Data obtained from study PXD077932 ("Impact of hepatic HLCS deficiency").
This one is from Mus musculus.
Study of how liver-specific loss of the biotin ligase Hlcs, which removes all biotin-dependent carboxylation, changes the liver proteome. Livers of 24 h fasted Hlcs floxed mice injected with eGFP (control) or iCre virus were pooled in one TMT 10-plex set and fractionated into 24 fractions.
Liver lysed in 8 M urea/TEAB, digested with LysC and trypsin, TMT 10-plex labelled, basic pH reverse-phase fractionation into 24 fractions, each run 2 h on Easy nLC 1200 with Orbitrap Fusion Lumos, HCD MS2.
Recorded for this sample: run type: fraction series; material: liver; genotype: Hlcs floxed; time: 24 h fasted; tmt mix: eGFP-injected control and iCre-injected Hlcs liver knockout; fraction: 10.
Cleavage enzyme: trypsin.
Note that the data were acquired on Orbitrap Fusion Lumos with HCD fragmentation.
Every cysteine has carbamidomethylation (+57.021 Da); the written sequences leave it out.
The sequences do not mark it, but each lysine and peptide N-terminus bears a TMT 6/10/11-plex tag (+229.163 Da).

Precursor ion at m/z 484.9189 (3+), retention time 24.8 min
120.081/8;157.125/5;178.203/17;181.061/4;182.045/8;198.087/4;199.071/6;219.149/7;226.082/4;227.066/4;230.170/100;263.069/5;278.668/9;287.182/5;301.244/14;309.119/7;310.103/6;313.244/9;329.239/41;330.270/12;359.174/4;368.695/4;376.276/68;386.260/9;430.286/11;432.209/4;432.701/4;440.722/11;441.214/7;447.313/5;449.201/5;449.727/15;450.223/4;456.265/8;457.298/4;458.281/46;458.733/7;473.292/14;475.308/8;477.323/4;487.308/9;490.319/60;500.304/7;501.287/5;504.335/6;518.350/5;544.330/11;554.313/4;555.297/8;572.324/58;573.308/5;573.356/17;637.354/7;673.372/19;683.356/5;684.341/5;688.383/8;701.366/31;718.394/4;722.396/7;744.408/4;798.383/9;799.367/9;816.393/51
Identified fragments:
376.276 → y1 +K
490.319 → y2 +N
637.354 → y3 +M[Oxidation]
441.214 → y5^2 +ED
329.239 → b1 +V
458.281 → b2 +E
572.324 → b3 +N
701.366 → b4 +E
816.393 → b5 +D
473.292 → y2-NH3
573.356 → y3-CH4SO
688.383 → y4-CH4SO
432.209 → y5-H2O^2
432.701 → y5-NH3^2
554.313 → b3-H2O
555.297 → b3-NH3
683.356 → b4-H2O
684.341 → b4-NH3
798.383 → b5-H2O
799.367 → b5-NH3
301.244 → a1
430.286 → a2
544.330 → a3
673.372 → a4
263.069 → int. DM[Oxidation]
230.170 → whole tag
Sequence: VENEDM[Oxidation]NK - 0.99
Theoretical neutral mass: 1451.7332 Da
Precursor error: +1.2 ppm
Neutral mass: 1451.735 Da
Residues the ladder does not order: none